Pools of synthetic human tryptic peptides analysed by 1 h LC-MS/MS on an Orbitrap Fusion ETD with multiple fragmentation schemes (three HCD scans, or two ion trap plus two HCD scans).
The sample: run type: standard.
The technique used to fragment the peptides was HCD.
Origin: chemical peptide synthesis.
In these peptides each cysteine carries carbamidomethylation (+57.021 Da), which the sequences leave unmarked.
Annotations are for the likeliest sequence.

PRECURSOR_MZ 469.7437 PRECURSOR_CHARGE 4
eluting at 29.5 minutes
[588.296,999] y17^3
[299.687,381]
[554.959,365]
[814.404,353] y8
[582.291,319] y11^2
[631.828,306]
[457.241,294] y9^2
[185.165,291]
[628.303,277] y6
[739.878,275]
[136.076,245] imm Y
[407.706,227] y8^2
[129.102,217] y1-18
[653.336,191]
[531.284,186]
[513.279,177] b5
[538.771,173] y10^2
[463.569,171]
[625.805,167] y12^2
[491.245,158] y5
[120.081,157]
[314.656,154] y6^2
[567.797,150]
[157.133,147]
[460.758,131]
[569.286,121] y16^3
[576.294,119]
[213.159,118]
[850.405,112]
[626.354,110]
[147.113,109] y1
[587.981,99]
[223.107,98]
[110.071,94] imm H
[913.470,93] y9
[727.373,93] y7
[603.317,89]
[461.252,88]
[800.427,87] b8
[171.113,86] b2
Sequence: LGDRALSSYVSVHAESGK
Posterior probability: 99%
Alternative assignments: none
Formula: C80H130N24O28
Calculated mass: 1874.9486 Da
Precursor neutral mass: 1874.946 Da
Residues whose order the peaks leave open: D3-A5, A14-G17